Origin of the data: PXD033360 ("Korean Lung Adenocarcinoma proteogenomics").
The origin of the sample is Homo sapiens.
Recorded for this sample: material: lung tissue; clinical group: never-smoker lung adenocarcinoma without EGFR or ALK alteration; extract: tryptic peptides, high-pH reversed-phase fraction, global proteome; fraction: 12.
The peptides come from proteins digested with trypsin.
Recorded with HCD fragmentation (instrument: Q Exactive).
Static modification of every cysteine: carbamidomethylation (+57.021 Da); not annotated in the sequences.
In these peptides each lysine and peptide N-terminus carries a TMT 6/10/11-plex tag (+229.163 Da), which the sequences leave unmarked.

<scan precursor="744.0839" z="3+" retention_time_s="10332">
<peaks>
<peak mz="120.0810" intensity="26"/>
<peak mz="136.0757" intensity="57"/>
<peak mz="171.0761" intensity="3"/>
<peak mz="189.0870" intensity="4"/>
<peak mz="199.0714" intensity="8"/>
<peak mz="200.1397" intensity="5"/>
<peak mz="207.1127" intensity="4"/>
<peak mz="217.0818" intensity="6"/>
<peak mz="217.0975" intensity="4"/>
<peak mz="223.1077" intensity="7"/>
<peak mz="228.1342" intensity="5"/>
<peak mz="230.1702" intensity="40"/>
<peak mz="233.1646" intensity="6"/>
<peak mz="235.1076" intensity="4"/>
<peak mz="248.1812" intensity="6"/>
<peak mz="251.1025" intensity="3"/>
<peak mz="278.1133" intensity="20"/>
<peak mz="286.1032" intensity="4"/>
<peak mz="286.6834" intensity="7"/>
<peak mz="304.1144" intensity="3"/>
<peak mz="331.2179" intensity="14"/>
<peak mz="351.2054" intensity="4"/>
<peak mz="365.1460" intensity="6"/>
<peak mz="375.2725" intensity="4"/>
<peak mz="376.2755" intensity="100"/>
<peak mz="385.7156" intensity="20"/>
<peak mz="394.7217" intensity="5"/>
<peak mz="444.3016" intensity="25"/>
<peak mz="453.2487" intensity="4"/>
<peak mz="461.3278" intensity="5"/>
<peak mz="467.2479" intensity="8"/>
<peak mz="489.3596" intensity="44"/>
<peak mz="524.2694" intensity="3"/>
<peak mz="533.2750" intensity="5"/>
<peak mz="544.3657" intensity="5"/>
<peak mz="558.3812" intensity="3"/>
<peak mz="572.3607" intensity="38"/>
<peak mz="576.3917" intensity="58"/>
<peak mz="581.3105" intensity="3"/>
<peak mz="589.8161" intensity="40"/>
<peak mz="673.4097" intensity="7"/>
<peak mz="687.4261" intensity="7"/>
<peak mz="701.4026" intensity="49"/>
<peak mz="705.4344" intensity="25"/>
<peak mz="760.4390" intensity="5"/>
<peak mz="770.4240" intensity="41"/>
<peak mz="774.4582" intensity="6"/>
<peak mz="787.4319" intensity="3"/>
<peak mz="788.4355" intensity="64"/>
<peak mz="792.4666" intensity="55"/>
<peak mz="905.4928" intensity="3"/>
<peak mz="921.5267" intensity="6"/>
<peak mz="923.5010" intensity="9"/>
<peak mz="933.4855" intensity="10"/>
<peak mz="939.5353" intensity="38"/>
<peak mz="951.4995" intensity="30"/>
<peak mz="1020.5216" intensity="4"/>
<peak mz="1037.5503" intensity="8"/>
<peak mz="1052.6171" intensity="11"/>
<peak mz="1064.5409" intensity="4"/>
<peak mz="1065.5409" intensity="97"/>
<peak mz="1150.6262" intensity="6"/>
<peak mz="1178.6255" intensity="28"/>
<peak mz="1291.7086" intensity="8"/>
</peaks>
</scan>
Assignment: TLQESYNLLFSESLK
How sure: confident
Precursor mass error: +0.0 ppm; Intensity explained: 88%; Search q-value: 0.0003; Protein: Dystonin (DST, Q03001); Protein's organism: Homo sapiens; Observed mass: 2229.230 Da; Order taken from the database: none
What each peak is: y1 = 376.2755 | y2 = 489.3596 | y3 = 576.3917 | y4 = 705.4344 | y5 = 792.4666 | y6 = 939.5353 | y7 = 1052.6171 | b1 = 331.2179 | b2 = 444.3016 | b3 = 572.3607 | b4 = 701.4026 | b5 = 788.4355 | b6 = 951.4995 | b7 = 1065.5409 | b8 = 1178.6255 | b9 = 1291.7086 | y3-H2O = 558.3812 | y4-H2O = 687.4261 | y5-H2O = 774.4582 | y6-H2O = 921.5267 | b5-H2O = 770.4240 | b6-H2O = 933.4855 | a3 = 544.3657 | a4 = 673.4097 | a5 = 760.4390 | a6 = 923.5010 | a7 = 1037.5503 | a8 = 1150.6262 | ES-CO internal = 189.0870 | ES-H2O internal = 199.0714 | NL-CO internal = 200.1397 | FS-CO internal = 207.1127 | ES internal = 217.0818 | FS-H2O internal = 217.0975 | SY-CO internal = 223.1077 | NL internal = 228.1342 | FS internal = 235.1076 | SY internal = 251.1025 | YN internal = 278.1133 | SES-H2O internal = 286.1032 | SES internal = 304.1144 | SYN internal = 365.1460 | immonium F = 120.0810 | immonium Y = 136.0757 | whole tag = 230.1702